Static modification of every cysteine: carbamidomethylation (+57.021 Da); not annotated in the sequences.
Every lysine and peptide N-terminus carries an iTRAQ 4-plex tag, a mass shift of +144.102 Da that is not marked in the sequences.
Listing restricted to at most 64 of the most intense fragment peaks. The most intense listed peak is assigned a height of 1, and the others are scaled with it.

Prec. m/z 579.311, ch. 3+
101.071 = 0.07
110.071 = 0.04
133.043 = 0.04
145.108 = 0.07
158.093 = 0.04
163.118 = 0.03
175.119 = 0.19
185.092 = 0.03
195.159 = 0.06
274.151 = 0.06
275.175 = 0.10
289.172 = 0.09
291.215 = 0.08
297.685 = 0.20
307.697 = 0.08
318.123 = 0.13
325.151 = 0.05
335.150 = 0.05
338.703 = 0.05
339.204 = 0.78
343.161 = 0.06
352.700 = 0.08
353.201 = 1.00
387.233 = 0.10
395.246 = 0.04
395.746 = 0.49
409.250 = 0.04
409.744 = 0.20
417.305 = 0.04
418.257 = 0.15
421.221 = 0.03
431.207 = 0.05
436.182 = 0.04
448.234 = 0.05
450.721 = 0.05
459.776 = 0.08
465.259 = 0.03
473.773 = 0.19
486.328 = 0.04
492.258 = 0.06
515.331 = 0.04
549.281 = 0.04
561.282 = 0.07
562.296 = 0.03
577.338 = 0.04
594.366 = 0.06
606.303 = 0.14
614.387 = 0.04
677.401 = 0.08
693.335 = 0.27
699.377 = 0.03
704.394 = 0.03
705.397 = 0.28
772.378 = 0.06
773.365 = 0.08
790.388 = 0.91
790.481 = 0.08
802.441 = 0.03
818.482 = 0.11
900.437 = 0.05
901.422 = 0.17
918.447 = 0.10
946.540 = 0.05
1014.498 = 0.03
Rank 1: KCQIQPSGTLCR
Posterior probability: 0.99
Elemental formula: C66[13C]6H126N22[15N]2O21S2
Bond coverage: 11 of 11
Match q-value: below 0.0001
Protein's organism: Mus musculus
Identified fragments:
m/z 101.071: Q immonium
m/z 133.043: C(cam) immonium
m/z 145.108: tag ion
m/z 158.093: y1-NH3
m/z 175.119: y1
m/z 185.092: internal-PS
m/z 289.172: b2++
m/z 318.123: y2-NH3
m/z 335.150: y2
m/z 339.204: internal-IQP
m/z 343.161: internal-PSGT
m/z 353.201: b3++
m/z 409.744: b4++
m/z 417.305: b1
m/z 431.207: y3-NH3
m/z 448.234: y3
m/z 450.721: y8-H2O++
m/z 465.259: b5-NH3++
m/z 473.773: b5++
m/z 549.281: y4
m/z 577.338: b2
m/z 606.303: y5
m/z 677.401: a3
m/z 693.335: y6
m/z 705.397: b3
m/z 772.378: y7-H2O
m/z 773.365: y7-NH3
m/z 790.388: y7
m/z 790.481: a4
m/z 818.482: b4
m/z 900.437: y8-H2O
m/z 901.422: y8-NH3
m/z 918.447: y8
m/z 946.540: b5
m/z 1014.498: y9-NH3

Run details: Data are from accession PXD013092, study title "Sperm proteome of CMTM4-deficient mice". Organism: Mus musculus. Recorded for this sample: material: sperm; itraq mix: Cmtm4 knockout and wild type. The proteins were cleaved with trypsin. Measurements were performed with Q Exactive as the instrument.